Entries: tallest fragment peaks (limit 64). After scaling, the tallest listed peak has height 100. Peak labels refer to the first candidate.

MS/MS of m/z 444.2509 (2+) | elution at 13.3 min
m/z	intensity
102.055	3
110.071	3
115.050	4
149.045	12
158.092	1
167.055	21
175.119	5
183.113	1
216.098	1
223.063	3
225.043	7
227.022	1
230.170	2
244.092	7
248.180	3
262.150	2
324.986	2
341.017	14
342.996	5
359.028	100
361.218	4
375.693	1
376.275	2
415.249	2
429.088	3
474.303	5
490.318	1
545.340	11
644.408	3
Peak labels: 175.119 [y1 +R]; 262.150 [y2 +S]; 361.218 [y3 +V]; 474.303 [y4 +I]; 545.340 [y5 +A]; 644.408 [y6 +V]; 115.050 [b2 +GG]; 244.092 [b3 +E]; 158.092 [y1-NH3]; 216.098 [a3]; 102.055 [imm. E]
Match: GGEVAIVSR
Match probability: 99%
PTMs: none
Formula: C37H66N12O13
Explained intensity: 20%
Cleavages seen: 7 of 8
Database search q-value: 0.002
Source protein: TIGR01777 family protein (E8L03_17015, A0ABX6NIP3)
Position in protein: 24-32
Organism: Oceanidesulfovibrio marinus

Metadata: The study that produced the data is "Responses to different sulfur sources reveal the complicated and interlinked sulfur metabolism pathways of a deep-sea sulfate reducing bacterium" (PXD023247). organism=Oceanidesulfovibrio marinus. Experimental condition: run type: fraction series; strain: CS1; material: cells. Proteins were cut into peptides with trypsin. Acquisition details: instrument Q Exactive Plus, fragmentation HCD.